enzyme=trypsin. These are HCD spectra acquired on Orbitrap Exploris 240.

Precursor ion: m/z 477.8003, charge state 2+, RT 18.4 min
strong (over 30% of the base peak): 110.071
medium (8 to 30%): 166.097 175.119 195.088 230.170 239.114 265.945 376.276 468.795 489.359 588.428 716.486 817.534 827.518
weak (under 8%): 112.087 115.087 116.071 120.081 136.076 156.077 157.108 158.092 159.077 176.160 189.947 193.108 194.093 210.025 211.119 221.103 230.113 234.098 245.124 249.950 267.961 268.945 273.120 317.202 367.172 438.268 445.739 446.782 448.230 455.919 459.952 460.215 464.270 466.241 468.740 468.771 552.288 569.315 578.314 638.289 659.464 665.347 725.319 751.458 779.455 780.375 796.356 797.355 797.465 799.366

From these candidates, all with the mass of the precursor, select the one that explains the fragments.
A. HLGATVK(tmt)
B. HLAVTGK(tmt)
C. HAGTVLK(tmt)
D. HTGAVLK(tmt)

Option: D; peptide: HTGAVLK(tmt). b and y ion matches: 2 for A, 2 for B, 6 for C and 9 for D.

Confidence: high, 99%
Labelled peaks:
| m/z | ion |
|---|---|
| 376.276 | y1 |
| 489.359 | y2 |
| 588.428 | y3 |
| 659.464 | y4 |
| 716.486 | y5 |
| 817.534 | y6 |
| 239.114 | b2 |
| 367.172 | b4 |
| 466.241 | b5 |
| 221.103 | b2-H2O |
| 448.230 | b5-H2O |
| 211.119 | a2 |
| 468.795 | precursor-H2O^2 |
| 159.077 | internal-TG |
| 230.113 | internal-TGA |
| 110.071 | immonium H |
| 230.170 | intact tag |